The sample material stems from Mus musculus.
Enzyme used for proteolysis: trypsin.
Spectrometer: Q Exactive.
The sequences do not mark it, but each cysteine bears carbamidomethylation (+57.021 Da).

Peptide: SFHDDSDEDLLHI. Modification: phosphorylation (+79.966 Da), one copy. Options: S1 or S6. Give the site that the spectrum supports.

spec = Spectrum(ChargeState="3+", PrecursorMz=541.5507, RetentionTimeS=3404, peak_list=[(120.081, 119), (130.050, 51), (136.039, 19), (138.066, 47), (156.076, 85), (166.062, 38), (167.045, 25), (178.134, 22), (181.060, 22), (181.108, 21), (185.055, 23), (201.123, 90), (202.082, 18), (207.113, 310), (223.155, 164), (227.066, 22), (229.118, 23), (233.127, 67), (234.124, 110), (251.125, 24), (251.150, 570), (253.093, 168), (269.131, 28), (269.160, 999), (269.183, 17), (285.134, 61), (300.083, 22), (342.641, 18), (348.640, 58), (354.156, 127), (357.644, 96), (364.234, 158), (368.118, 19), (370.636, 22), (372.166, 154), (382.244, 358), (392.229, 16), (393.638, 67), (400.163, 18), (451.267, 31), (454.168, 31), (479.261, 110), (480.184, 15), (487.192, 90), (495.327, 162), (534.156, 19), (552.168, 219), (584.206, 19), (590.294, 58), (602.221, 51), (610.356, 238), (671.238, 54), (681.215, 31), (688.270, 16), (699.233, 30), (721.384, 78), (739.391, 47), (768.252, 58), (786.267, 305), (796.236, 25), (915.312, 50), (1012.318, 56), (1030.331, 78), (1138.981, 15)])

The peptide is SFHDDS(+79.97)DEDLLHI; the site is S6. When tested against b3 at 372.166, b4 at 487.192 and b5 at 602.221, the placement at S6 holds and the placement at S1 does not.

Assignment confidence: 0.99
Annotated peaks:
| m/z | ion |
|---|---|
| 120.081 | F immonium |
| 201.123 | int DL-28 |
| 207.113 | a2 |
| 229.118 | int DL |
| 251.150 | y2-18 |
| 253.093 | int HD |
| 269.160 | y2 |
| 285.134 | int FH |
| 354.156 | b3-18 |
| 364.234 | y3-18 |
| 368.118 | int HDD |
| 372.166 | b3 |
| 382.244 | y3 |
| 393.638 | b7-98^2 |
| 400.163 | int FHD |
| 479.261 | int DLLH |
| 487.192 | b4 |
| 495.327 | y4 |
| 584.206 | b5-18 |
| 602.221 | b5 |
| 610.356 | y5 |
| 671.238 | b6-98 |
| 721.384 | y6-18 |
| 739.391 | y6 |
| 786.267 | b7-98 |
| 915.312 | b8-98 |
| 1030.331 | b9-98 |